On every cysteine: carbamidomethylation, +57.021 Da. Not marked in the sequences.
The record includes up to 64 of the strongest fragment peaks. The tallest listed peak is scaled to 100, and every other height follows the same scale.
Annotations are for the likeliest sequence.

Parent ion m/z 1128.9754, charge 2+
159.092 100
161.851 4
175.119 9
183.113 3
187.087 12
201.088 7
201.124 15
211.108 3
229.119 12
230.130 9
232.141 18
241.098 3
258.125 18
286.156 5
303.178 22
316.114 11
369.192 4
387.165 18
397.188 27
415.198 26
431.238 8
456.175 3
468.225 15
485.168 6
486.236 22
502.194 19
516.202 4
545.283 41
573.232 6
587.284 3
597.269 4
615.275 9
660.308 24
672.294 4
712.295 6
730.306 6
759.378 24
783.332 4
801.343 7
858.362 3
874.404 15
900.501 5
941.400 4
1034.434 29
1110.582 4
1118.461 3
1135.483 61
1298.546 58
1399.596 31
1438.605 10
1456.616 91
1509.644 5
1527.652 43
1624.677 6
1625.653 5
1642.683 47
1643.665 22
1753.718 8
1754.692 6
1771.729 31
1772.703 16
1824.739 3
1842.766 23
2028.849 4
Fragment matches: y1 at 175.119 | y2 at 232.141 | y3 at 303.178 | y4 at 431.238 | y5 at 545.283 | y6 at 660.308 | y7 at 759.378 | y8 at 874.404 | y9 at 1034.434 | y10 at 1135.483 | y11 at 1298.546 | y12 at 1399.596 | y13 at 1456.616 | y14 at 1527.652 | y15 at 1642.683 | y16 at 1771.729 | y17 at 1842.766 | y18 at 2028.849 | b2 at 229.119 | b3 at 415.198 | b4 at 486.236 | b5 at 615.275 | b6 at 730.306 | b7 at 801.343 | b8 at 858.362 | y10-NH3 at 1118.461 | y13-H2O at 1438.605 | y14-H2O at 1509.644 | y15-H2O at 1624.677 | y15-NH3 at 1625.653 | y16-H2O at 1753.718 | y16-NH3 at 1754.692 | y17-H2O at 1824.739 | b2-H2O at 211.108 | b3-H2O at 397.188 | b4-H2O at 468.225 | b5-H2O at 597.269 | b6-H2O at 712.295 | b7-H2O at 783.332 | b9-H2O at 941.400 | a2 at 201.124 | a5 at 587.284 | int(AE) at 201.088 | int(WA-CO) at 230.130 | int(WA) at 258.125 | int(VW) at 286.156 | int(AED) at 316.114 | int(WAE) at 387.165 | int(WAED) at 502.194 | Imm-W at 159.092
Suggested sequence: EVWAEDAGTYTCDVDNQAGR (near certain, 99%)
PTMs: only the fixed ones | Calculated monoisotopic mass: 2255.9389 Da | Error: -1.2 ppm | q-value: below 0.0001 | Precursor neutral mass: 2255.936 Da | Residues whose order the peaks leave open: E1-V2

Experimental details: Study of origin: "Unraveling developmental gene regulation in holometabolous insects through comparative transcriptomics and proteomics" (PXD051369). The sample was prepared from Bombyx mori. Sample conditions: material: whole animal; time: pupa, day 3 post-pupation; stage: pupa. Enzyme: trypsin. Fragmentation: HCD; instrument: Orbitrap Exploris 480.